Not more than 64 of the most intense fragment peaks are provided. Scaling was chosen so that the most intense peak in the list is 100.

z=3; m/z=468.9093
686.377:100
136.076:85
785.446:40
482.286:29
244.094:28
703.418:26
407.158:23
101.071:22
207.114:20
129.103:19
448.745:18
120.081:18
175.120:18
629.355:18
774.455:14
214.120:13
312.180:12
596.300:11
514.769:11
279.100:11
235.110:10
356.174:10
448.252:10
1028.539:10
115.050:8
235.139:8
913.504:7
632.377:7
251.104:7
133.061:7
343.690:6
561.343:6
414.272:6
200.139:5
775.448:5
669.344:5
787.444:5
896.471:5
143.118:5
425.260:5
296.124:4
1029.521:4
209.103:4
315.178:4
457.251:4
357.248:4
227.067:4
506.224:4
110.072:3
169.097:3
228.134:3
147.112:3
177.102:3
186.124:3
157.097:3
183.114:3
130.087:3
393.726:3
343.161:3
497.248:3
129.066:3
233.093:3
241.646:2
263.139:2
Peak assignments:
- 686.377: y6
- 136.076: Y immonium
- 785.446: y7
- 482.286: y4
- 244.094: DQ internal
- 407.158: YDQ internal
- 101.071: Q immonium
- 129.103: GV-CO internal
- 448.745: y8-NH3²⁺
- 120.081: F immonium
- 175.120: y1
- 629.355: y5
- 214.120: b3
- 312.180: y2
- 596.300: y10²⁺
- 514.769: y9²⁺
- 279.100: YD internal
- 1028.539: y9
- 115.050: b2
- 913.504: y8
- 251.104: YD-CO internal
- 343.690: y6²⁺
- 200.139: QV-CO internal
- 669.344: y6-NH3
- 896.471: y8-NH3
- 425.260: y3
- 315.178: y5²⁺
- 457.251: y8²⁺
- 506.224: VYDQ internal
- 110.072: H immonium
- 228.134: QV internal
- 186.124: a3
- 157.097: GV internal
- 343.161: DQV internal
- 241.646: y4²⁺
- 263.139: VY internal
Call: GGVYDQVGFGLHR
Estimated confidence: 0.99
Other contenders: n/a
Modified residues: none; Calculated monoisotopic mass: 1403.6946 Da; Intensity explained: 76%; Bond coverage: 11 of 12; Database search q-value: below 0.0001; Observed mass: 1403.706 Da

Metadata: Experimental condition: material: cells; genotype: wild type; treatment: electron donor: methanol; dose: 20 mM; medium: sulfate basal medium with cobalt and vitamin B12; time: mid-exponential phase. Cleaved with trypsin. Note that the data were acquired on Orbitrap Exploris 480 with HCD fragmentation.